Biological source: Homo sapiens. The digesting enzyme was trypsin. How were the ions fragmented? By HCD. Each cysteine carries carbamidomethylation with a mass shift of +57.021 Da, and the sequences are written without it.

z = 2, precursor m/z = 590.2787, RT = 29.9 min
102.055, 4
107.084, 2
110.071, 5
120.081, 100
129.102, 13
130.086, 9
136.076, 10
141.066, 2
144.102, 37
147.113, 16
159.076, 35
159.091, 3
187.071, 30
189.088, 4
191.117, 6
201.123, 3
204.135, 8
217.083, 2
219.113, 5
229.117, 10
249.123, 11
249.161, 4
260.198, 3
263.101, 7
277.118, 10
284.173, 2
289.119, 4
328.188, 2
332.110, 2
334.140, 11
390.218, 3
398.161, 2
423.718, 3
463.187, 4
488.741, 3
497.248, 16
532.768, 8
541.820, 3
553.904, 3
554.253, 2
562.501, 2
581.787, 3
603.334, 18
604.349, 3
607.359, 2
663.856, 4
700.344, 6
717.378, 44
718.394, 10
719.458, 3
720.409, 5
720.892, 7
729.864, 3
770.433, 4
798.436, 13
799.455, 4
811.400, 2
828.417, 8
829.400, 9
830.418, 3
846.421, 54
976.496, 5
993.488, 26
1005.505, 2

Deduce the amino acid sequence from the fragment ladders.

The precursor at m/z 590.2787, charge 2+, has a neutral mass of 1178.543 Da.

The y series goes from the C-terminus, and its starting value is water plus a proton (19.018):
y1 147.113: +128.095 = K
y2 204.135: +57.022 = G
y3 390.218: +186.083 = W
y5 603.334: +213.116 = a gap that could be G + R, or N + V
y6 717.378: +114.044 = N
y7 846.421: +129.043 = E
y8 993.488: +147.067 = F
Last y ion to MH+: 186.06 = a gap that could be W, or A + D, or E + G

b fragments, read from the N-terminus, starting with one proton (1.007):
b(n) 187.071: +186.064 = a gap that could be W, or A + D, or E + G
b(n) 334.140: +147.069 = F
b(n) 463.187: +129.047 = E

Sequence with mass gaps: <gap 186.064>FEN<gap 213.116>WGK.

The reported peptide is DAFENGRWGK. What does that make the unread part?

- DA: calculated 186.064, observed 186.064
- GR: calculated 213.123, observed 213.116
Calculated mass 1178.547 Da; observed 1178.543 Da.

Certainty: high, 99%
Peak identities:
  102.06 imm. E
  120.08 imm. F
  129.10 y_1-H2O
  130.09 y_1-NH3
  147.11 y_1
  159.08 a_2
  159.09 imm. W
  187.07 b_2
  191.12 internal AF-CO
  204.14 y_2
  219.11 internal AF
  249.12 internal FE-CO
  277.12 internal FE
  334.14 b_3
  390.22 y_3
  423.72 y_7++
  463.19 b_4
  488.74 y_8-NH3++
  497.25 y_8++
  532.77 y_9++
  603.33 y_5
  700.34 y_6-NH3
  717.38 y_6
  828.42 y_7-H2O
  829.40 y_7-NH3
  846.42 y_7
  993.49 y_8